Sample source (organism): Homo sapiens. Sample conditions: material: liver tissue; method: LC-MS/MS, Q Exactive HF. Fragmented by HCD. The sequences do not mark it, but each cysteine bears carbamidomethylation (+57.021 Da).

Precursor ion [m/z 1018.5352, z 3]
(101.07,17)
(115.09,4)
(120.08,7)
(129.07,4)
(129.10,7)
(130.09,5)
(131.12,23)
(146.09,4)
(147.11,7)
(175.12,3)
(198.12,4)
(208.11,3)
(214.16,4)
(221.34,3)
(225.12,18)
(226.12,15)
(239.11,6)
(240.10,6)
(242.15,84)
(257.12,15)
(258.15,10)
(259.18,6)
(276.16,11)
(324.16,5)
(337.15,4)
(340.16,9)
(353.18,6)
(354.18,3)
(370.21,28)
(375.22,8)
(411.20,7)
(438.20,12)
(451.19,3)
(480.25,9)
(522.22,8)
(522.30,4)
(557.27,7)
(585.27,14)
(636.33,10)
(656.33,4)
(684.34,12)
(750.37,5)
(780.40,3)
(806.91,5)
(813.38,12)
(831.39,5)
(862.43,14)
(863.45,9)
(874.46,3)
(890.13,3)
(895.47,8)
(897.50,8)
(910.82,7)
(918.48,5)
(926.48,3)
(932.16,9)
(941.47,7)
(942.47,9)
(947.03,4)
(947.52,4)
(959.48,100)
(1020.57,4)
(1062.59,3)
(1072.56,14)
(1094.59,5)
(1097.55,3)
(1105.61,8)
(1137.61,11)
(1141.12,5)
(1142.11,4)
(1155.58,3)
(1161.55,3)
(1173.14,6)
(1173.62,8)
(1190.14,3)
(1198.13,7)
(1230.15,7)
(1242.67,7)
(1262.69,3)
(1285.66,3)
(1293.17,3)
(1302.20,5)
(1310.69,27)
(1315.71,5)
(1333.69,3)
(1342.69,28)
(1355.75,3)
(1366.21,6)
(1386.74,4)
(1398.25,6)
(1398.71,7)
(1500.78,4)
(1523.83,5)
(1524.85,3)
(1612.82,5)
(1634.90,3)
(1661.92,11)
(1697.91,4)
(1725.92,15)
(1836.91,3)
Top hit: IQQPQNASM(ox)FVNRPALGILPPENFVEK
Probability correct: 0.99
Chemical formula: C137H217N37O40S; Calculated monoisotopic mass: 3052.5804 Da; Error: +1.1 ppm; Bond coverage: 17 of 26; From protein: 4-aminobutyrate aminotransferase, mitochondrial (ABAT, P80404); Protein positions: 116-142; Precursor neutral mass: 3052.584 Da; Order taken from the database: I1-Q2, P4-Q5, N6-A7, S8-M9, N12-A15, G17-I18, P21-E22
Assigned peaks:
ion	m/z
immonium Q	101.07
immonium F	120.08
y1-H2O	129.10
y1-NH3	130.09
y1	147.11
int QP-CO	198.12
a2	214.16
b2-NH3	225.12
int QP	226.12
b2	242.15
int QQ	257.12
y2-H2O	258.15
y2	276.16
int PPE	324.16
int PQN	340.16
b3-NH3	353.18
int QQP	354.18
b3	370.21
y3	375.22
int PQNA	411.20
int PPEN	438.20
y8²⁺	480.25
y4	522.30
int PPENF	585.27
y5	636.33
int PPENFV	684.34
b7	780.40
y7	862.43
y24³⁺	895.47
y16²⁺	897.50
y8-H2O	941.47
y8-NH3	942.47
y17²⁺	947.03
y8	959.48
y18²⁺	1020.57
y9	1072.56
y20-CH4SO²⁺	1105.61
y20²⁺	1137.61
y22-CH4SO²⁺	1198.13
y22²⁺	1230.15
y11	1242.67
y23-NH3²⁺	1285.66
y24-CH4SO²⁺	1310.69
y24-H2O²⁺	1333.69
y24²⁺	1342.69
y12	1355.75